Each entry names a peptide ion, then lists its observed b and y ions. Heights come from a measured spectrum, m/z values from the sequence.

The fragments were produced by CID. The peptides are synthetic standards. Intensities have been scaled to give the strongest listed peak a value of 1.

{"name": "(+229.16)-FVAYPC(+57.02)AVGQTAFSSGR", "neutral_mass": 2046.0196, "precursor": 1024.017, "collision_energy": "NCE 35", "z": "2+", "mz": [377.2386,406.2045,476.3070,547.3442,553.2729,624.3100,669.3170,710.4075,725.3577,750.8486,835.9014,853.4163,910.4377,967.4909,1009.5061,1038.5280,1080.5432,1137.5964,1194.6179,1240.5739,1322.6765,1337.6267,1423.7241,1494.7612,1500.6899,1571.7271,1641.8297,1670.7955,1872.9152], "intensity": [0.19,0.02,0.28,0.54,0.04,0.03,0.02,0.55,0.04,0.01,0.01,0.03,0.16,0.06,0.06,0.05,0.05,0.09,0.02,0.03,0.05,1.00,0.03,0.03,0.21,0.23,0.03,0.09,0.02], "ann": ["b1","y4","b2","b3","y5","y6","y13++","b4","y7","y14++","y16++","y8","y9","b6","y10","b7","y11","b8","b9","y12","b10","y13","b11","b12","y14","y15","b13","y16","b16"]}

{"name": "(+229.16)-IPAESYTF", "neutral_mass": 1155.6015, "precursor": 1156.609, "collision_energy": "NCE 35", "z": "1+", "mz": [343.2543,440.3070,511.3441,640.3867,646.2719,727.4188,814.3618,890.4821,991.5298], "intensity": [0.20,0.02,0.09,0.39,0.01,0.34,1.00,0.54,0.60], "ann": ["b1","b2","b3","b4","y5","b5","y7","b6","b7"]}

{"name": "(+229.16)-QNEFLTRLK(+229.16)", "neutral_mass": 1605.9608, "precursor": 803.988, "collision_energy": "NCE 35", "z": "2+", "mz": [358.2288,373.7579,376.2757,430.3000,472.2717,489.3598,503.8342,559.8114,568.3555,601.3143,616.3535,625.3770,645.4609,746.5086,748.3827,859.5927,861.4668,962.5145,1006.6611,1118.6156,1135.7036,1231.6996,1249.7466], "intensity": [0.40,0.02,0.49,0.02,0.32,0.43,0.28,0.58,0.10,0.79,0.25,0.51,0.26,0.42,0.46,0.32,0.40,0.19,1.00,0.44,0.25,0.27,0.85], "ann": ["b1","y4++","y1","y5++","b2","y2","y6++","b7++","y7++","b3","b8++","y8++","y3","y4","b4","y5","b5","b6","y6","b7","y7","b8","y8"]}

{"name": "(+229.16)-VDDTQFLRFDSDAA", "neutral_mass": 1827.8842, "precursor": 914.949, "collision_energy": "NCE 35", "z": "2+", "mz": [329.2386,444.2656,559.2925,602.8298,660.3402,676.3640,733.8775,777.3935,781.3475,788.3987,834.9070,870.4255,894.4316,935.4672,1041.5000,1048.5513,1169.5586,1270.6062,1385.6332,1500.6602], "intensity": [0.02,0.11,0.28,0.05,0.02,0.02,0.57,0.03,0.02,0.04,1.00,0.14,0.02,0.04,0.02,0.04,0.01,0.18,0.05,0.03], "ann": ["b1","b2","b3","b8++","b4","b9++","b10++","b11++","y7","b5","b12++","b13++","y8","b6","y9","b7","y10","y11","y12","y13"]}

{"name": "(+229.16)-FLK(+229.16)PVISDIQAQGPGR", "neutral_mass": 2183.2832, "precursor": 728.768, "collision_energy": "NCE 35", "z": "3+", "mz": [329.1932,377.2386,386.2146,424.2939,471.2436,472.8203,490.3227,514.2732,522.3545,578.8965,585.3104,622.4125,679.9260,713.3689,736.4681,800.4974,826.4530,836.0159,847.5806,900.0452,904.5332,928.5559,941.4799,1005.5930,1028.5120,1043.7018,1141.5961,1156.7858,1240.6644,1337.7172,1358.8448], "intensity": [0.02,0.12,0.08,0.61,0.01,0.02,0.11,0.04,0.49,0.49,0.12,0.15,1.00,0.14,0.12,0.33,0.50,0.11,0.14,0.16,0.08,0.09,0.07,0.09,0.24,0.01,0.12,0.01,0.01,0.25,0.01], "ann": ["y3","b1","y4","b3++","y9++","b4++","b2","y5","b5++","b6++","y6","b7++","b8++","y7","b9++","b10++","y8","b11++","b3","b12++","y15++","b13++","y9","b15++","y10","b5","y11","b6","y12","y13","b8"]}

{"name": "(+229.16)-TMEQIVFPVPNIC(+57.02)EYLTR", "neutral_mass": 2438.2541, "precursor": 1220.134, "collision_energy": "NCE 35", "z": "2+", "mz": [462.2584,552.3140,591.3010,681.3566,719.3596,804.4161,832.4436,841.3873,931.5120,954.4713,1068.5143,1078.5804,1165.5670,1175.6332,1264.6354,1274.7017,1361.6882,1508.7566,1598.8813,1607.8251,1720.9091,1848.9677,1887.9546,1978.0103], "intensity": [0.05,0.04,0.17,0.01,0.46,0.11,0.53,0.04,0.74,0.03,0.02,0.61,0.51,0.04,0.04,0.18,1.00,0.60,0.01,0.32,0.08,0.05,0.01,0.03], "ann": ["b2","y4","b3","y5","b4","y13++","b5","y6","b6","y7","y8","b7","y9","b8","y10","b9","y11","y12","b12","y13","y14","y15","b14","y16"]}

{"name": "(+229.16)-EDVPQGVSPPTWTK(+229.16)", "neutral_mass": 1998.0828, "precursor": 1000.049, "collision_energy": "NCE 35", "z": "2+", "mz": [359.2128,376.2757,474.2397,477.3234,572.8318,573.3082,663.4027,670.3609,713.8983,763.4324,764.4504,798.4195,855.4410,861.5032,954.5094,958.5559,1041.5414,1045.5880,1138.5941,1144.6564,1201.6779,1329.7365,1336.6946,1426.7892,1522.7739,1525.8575,1623.8217,1640.8845], "intensity": [0.07,0.05,0.78,0.08,0.04,0.60,0.09,0.02,0.05,0.01,0.05,0.12,0.16,0.16,0.41,0.92,0.40,0.62,0.02,0.06,0.17,0.03,0.04,1.00,0.02,0.25,0.03,0.04], "ann": ["b1","y1","b2","y2","y8++","b3","y3","b4","y11++","y12++","y4","b5","b6","y5","b7","y6","b8","y7","b9","y8","y9","y10","b11","y11","b12","y12","b13","y13"]}

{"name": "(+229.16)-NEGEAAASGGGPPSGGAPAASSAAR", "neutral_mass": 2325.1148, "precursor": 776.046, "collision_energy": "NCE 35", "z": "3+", "mz": [404.2252,473.2557,491.2572,530.2772,562.2944,598.8046,627.3153,633.3315,655.8260,659.3198,684.3367,727.8528,730.3842,763.3713,801.4213,834.4084,858.4428,872.4312,915.4643,927.4404,959.4631,1002.4963,1016.4846,1073.5061,1099.5491,1130.5276,1196.6018,1253.6233,1596.7725], "intensity": [0.04,0.02,0.09,0.01,0.04,1.00,0.16,0.01,0.07,0.07,0.09,0.12,0.40,0.06,0.11,0.01,0.08,0.12,0.11,0.01,0.07,0.02,0.05,0.09,0.05,0.41,0.12,0.01,0.03], "ann": ["y4","b2","y5","b3","y6","y14++","y15++","y7","y16++","b4","y17++","y18++","y8","y19++","y9","y21++","y10","b7","y11","y23++","b8","y12","b9","b10","y13","b11","y14","y15","y20"]}

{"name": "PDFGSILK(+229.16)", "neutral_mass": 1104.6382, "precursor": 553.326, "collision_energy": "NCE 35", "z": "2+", "mz": [213.0870,360.1554,376.2757,417.1768,447.2865,489.3598,504.2089,504.8000,602.4438,617.2930,689.4759,730.3770,746.4974,893.5658,1008.5927], "intensity": [0.10,0.09,0.60,0.11,0.08,1.00,0.13,0.04,0.32,0.21,0.17,0.19,0.25,0.13,0.02], "ann": ["b2","b3","y1","b4","y6++","y2","b5","y7++","y3","b6","y4","b7","y5","y6","y7"]}

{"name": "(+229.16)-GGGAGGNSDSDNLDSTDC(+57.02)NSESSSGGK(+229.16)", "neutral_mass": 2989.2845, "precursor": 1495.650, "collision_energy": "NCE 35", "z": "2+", "mz": [433.2972,472.2717,490.3187,529.2932,577.3507,586.3146,664.3827,700.3575,751.4147,787.3896,830.3519,880.4573,886.8939,902.4166,967.4894,989.4485,1081.5323,1104.4755,1202.9958,1218.5184,1241.5630,1331.6025,1356.5898,1446.6294,1457.6376,1533.6615,1544.6696,1634.7091,1659.6965,1749.7361,1772.7806,1886.8235,1909.7667], "intensity": [0.01,0.04,0.06,0.04,0.08,0.02,0.08,0.09,0.24,0.05,0.02,0.06,0.02,0.84,0.13,0.05,0.08,0.91,0.02,0.15,0.79,0.14,0.17,1.00,0.08,0.04,0.99,0.03,0.17,0.47,0.06,0.43,0.02], "ann": ["y2","b4","y3","b5","y4","b6","y5","b7","y6","b8","y14++","y7","y15++","b9","y8","b10","y9","b11","y21++","b12","y10","b13","y11","b14","y12","b15","y13","b16","y14","b17","y15","y16","b18"]}

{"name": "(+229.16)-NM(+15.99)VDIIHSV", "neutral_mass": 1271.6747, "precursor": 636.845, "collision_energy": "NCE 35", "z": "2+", "mz": [342.1772,455.2613,534.7891,568.3453,578.3051,590.3170,683.3723,705.3439,818.4280,931.5120], "intensity": [0.22,0.03,1.00,0.16,0.81,0.02,0.01,0.32,0.22,0.85], "ann": ["y3","y4","b7++","y5","b8++","b3","y6","b4","b5","b6"]}